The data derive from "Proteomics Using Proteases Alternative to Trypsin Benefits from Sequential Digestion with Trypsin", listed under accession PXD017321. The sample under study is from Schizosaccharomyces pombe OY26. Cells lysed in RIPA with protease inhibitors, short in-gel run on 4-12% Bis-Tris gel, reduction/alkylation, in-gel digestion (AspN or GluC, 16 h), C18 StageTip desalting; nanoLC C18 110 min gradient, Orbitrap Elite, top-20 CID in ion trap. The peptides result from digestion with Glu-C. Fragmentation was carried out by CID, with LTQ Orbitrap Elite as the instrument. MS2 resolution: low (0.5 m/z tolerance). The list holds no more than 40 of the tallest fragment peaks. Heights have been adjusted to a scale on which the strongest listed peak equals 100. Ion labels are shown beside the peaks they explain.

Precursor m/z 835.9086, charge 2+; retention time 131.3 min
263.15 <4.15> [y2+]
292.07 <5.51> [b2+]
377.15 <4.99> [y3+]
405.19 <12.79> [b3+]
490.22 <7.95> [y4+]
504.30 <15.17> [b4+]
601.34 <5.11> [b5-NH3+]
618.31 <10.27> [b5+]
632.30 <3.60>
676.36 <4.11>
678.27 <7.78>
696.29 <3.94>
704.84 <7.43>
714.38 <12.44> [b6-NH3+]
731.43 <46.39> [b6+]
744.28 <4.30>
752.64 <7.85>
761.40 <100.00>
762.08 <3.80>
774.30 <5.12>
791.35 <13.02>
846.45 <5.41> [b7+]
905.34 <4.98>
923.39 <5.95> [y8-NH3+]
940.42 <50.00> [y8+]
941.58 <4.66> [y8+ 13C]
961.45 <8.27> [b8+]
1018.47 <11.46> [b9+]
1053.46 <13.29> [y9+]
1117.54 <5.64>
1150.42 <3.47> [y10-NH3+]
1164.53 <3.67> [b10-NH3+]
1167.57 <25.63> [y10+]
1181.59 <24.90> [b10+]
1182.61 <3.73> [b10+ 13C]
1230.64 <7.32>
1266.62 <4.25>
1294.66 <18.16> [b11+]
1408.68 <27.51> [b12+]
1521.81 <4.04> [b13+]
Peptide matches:
1. YQLVNIDDGYLNLM (prob. 99%)
Chemical formula: C75H115N17O24S; Precursor neutral mass: 1669.803 Da; Termini: one end was not made by the enzyme; Stretches of unproven order: Y1-Q2